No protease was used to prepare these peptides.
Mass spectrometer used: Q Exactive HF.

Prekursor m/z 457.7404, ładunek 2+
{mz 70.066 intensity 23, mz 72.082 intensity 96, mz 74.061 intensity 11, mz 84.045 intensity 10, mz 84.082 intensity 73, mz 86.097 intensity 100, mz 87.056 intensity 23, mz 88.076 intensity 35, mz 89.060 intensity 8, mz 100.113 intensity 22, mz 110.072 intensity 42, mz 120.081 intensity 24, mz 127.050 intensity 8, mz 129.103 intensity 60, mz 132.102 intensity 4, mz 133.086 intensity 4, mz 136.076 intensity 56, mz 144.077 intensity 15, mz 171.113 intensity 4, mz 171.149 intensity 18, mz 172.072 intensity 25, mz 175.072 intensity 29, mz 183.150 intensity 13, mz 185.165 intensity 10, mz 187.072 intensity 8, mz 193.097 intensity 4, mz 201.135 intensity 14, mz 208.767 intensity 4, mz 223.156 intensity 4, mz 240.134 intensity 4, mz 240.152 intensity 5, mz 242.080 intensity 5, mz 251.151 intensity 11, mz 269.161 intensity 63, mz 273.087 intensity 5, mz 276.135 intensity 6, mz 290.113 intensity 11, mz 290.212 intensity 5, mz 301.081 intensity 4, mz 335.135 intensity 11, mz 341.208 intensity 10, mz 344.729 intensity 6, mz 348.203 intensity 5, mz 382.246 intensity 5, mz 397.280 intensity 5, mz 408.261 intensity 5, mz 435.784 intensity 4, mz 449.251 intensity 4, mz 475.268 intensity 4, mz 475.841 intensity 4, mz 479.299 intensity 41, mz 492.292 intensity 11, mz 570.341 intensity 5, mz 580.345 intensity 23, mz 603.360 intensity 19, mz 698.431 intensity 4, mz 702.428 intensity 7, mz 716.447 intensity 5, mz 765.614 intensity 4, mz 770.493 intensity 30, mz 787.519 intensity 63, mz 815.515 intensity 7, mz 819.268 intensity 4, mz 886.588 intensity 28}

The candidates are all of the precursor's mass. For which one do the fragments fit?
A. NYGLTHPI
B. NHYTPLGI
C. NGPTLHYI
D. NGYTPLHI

Choice D (NGYTPLHI). Totals of matched b and y ions: 3 for A, 1 for B, 2 for C and 8 for D.

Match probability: 0.99
Assignments: {"L/I immonium": 86.097, "y2": 269.161, "Y immonium": 136.076, "H immonium": 110.072, "y4": 479.299, "b2": 172.072, "P immonium": 70.066, "a1": 87.056, "y5": 580.345, "a2": 144.077, "T immonium": 74.061, "b3": 335.135, "y2-H2O": 251.151, "int. PLH": 348.203, "y3": 382.246, "y4++": 240.152, "int. TPLH": 449.251, "y1": 132.102}